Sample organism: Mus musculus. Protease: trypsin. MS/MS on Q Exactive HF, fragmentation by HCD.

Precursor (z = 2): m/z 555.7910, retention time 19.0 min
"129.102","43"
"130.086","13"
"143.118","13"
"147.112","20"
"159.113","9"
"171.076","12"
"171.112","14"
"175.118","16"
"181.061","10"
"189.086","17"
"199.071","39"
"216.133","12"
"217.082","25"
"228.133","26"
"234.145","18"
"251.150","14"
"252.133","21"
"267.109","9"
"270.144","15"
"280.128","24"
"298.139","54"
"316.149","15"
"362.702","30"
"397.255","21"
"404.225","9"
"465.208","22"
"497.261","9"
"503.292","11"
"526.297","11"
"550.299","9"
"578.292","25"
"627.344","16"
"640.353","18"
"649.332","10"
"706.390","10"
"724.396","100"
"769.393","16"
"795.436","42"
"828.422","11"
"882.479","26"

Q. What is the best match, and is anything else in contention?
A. ESVAPTEHLK (99%)

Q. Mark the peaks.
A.
y6	724.396
b3-H2O	298.139
y1-H2O	129.102
y7	795.436
b2-H2O	199.071
y6^2	362.702
b2	217.082
internal-PTEHL	578.292
internal-PTEH	465.208
y3	397.255
internal-APT-H2O	252.133
y1	147.112
a2	189.086
y5	627.344
b3	316.149
internal-APT	270.144
internal-HL	251.150
internal-VA	171.112
internal-VA-CO	143.118
y1-NH3	130.086
y4	526.297
y6-H2O	706.390
internal-EH	267.109

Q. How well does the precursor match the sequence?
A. Computed m/z 555.7931, giving -3.8 ppm error.

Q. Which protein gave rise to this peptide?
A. Dynein axonemal heavy chain 7 (Dnah7b, L7N1Y0), residues 527 to 536 (other genes whose proteins hold it: 2).

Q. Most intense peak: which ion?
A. m/z 724.396 is due to y6, that is, the last 6 residues (PTEHLK), charge 1+.